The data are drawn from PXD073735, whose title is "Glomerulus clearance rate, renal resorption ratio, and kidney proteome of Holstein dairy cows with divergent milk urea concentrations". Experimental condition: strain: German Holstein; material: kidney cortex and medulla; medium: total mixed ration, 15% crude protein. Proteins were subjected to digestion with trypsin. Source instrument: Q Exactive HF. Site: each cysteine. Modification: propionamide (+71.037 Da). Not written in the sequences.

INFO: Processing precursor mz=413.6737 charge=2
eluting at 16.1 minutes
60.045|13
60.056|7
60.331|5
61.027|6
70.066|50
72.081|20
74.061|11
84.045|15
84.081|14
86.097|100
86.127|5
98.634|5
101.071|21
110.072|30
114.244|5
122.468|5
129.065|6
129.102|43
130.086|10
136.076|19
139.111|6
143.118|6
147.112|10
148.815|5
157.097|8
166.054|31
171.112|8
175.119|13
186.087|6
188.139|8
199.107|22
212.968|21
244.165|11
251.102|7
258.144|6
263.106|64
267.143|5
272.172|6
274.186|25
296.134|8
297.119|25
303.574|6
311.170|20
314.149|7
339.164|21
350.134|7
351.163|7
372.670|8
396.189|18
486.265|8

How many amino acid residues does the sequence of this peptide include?
7 residues in total.

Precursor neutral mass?
By the relation M = (m/z − 1.00728) × 2, M is 825.333 Da.

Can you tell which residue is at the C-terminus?
Methionine, written M.

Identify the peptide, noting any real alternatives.
QGQYSPM[+15.9949] (98%)

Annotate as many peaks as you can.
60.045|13 immonium S
60.056|7 ?
60.331|5 ?
61.027|6 ?
70.066|50 immonium P
72.081|20 ?
74.061|11 ?
84.045|15 immonium Q-NH3
84.081|14 ?
86.097|100 ?
86.127|5 ?
98.634|5 ?
101.071|21 a(1)
110.072|30 ?
114.244|5 ?
122.468|5 ?
129.065|6 ?
129.102|43 ?
130.086|10 ?
136.076|19 immonium Y
139.111|6 ?
143.118|6 ?
147.112|10 ?
148.815|5 ?
157.097|8 ?
166.054|31 y(1)
171.112|8 ?
175.119|13 ?
186.087|6 b(2)
188.139|8 ?
199.107|22 y(2)-CH4SO
212.968|21 ?
244.165|11 ?
251.102|7 ?
258.144|6 ?
263.106|64 y(2)
267.143|5 ?
272.172|6 ?
274.186|25 ?
296.134|8 b(3)-H2O
297.119|25 b(3)-NH3
303.574|6 ?
311.170|20 ?
314.149|7 b(3)
339.164|21 ?
350.134|7 y(3)
351.163|7 ?
372.670|8 ?
396.189|18 ?
486.265|8 ?

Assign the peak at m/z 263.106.
That's y(2) at m/z 263.106, in other words the last 2 residues (PM), charge 1+.

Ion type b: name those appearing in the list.
b2 and b3.

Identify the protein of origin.
ATP synthase F(1) complex subunit alpha, mitochondrial (ATP5F1A, P19483), residues 473 to 479.

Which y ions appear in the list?
y1, y2 and y3.